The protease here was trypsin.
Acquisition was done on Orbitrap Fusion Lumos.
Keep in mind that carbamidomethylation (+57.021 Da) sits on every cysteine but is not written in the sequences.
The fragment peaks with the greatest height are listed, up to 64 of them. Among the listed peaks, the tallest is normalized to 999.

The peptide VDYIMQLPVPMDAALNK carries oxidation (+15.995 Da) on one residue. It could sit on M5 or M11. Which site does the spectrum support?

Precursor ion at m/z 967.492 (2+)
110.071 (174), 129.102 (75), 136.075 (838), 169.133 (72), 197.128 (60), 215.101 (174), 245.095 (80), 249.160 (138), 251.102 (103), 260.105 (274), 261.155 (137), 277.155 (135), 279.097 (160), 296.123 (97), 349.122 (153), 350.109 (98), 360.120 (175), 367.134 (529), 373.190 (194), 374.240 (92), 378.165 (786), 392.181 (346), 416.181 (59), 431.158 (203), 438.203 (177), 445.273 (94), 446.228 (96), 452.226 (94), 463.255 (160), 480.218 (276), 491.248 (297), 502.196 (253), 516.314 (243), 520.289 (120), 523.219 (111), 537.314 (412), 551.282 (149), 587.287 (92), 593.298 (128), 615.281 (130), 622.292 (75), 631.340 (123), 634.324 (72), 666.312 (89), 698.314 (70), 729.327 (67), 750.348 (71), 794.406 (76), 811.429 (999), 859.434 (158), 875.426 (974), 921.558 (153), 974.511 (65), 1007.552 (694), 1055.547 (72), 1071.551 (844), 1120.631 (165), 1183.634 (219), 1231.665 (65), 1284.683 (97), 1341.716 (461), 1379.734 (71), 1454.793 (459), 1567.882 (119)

The location is M11: VDYIMQLPVPM[Oxidation]DAALNK. A modification at M11 accounts for b5+ at 622.292, y8+ at 875.426 and y10+ at 1071.551, whereas one at M5 does not.

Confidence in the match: 0.99
Peak assignments: [(261.155, "y2+"), (374.240, "y3+"), (445.273, "y4+"), (516.314, "y5+"), (631.340, "y6+"), (875.426, "y8+"), (1071.551, "y10+"), (215.101, "b2+"), (378.165, "b3+"), (491.248, "b4+"), (622.292, "b5+"), (750.348, "b6+"), (129.102, "y1-H2O+"), (811.429, "y8-CH4SO+"), (1007.552, "y10-CH4SO+"), (1120.631, "y11-CH4SO+"), (1379.734, "y13-CH4SO+"), (463.255, "a4+"), (360.120, "int(PM[Oxidation]D)"), (373.190, "int(IMQ)"), (392.181, "int(DYI)"), (431.158, "int(PM[Oxidation]DA)"), (502.196, "int(PM[Oxidation]DAA)"), (523.219, "int(DYIM)"), (615.281, "int(PM[Oxidation]DAAL)"), (136.075, "imm(Y)")]